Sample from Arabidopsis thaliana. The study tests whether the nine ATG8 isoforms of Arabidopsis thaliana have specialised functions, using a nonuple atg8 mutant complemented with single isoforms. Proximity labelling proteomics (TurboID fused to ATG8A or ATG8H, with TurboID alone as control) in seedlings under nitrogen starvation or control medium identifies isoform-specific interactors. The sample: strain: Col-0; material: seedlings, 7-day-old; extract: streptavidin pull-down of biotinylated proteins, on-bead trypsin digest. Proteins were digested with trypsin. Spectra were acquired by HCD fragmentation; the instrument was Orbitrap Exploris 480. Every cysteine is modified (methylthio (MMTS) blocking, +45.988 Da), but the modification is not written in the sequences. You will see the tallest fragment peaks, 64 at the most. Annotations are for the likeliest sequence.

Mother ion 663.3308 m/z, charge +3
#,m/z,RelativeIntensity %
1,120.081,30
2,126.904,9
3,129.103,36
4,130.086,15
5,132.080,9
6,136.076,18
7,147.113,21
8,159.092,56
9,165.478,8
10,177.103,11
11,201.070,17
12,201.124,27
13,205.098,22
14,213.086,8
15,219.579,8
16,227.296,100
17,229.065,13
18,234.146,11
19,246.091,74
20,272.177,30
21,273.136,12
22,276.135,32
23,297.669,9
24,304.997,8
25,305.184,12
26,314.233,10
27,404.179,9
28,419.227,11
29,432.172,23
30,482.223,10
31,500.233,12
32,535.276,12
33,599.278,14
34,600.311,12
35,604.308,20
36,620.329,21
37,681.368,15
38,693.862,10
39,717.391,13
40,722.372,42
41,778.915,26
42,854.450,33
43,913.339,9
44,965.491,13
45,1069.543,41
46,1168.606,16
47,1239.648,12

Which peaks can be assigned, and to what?
246.091 → b2
159.092 → imm. W
722.372 → y14 2+
1069.543 → y10
129.103 → y1-H2O
854.450 → y8
276.135 → GFA internal
120.081 → imm. F
778.915 → y15 2+
432.172 → b3
205.098 → GF internal
620.329 → y12 2+
147.113 → y1
604.308 → y6
1168.606 → y11
130.086 → y1-NH3
717.391 → y7
965.491 → y9-NH3
229.065 → b2-NH3
305.184 → y3
1239.648 → y12
535.276 → y10 2+
419.227 → y4
177.103 → GF-CO internal
234.146 → y2
693.862 → y13 2+
404.179 → a3

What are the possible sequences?
MNWIGFAVSQHLNANASK
Confidence in the match: 99%

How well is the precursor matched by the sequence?
A theoretical m/z of 663.3317 puts the error at -1.4 ppm.

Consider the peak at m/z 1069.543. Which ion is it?
m/z 1069.543 is assigned as y10, that is, the last 10 residues (SQHLNANASK), charge 1+.

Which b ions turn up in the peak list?
b2 and b3.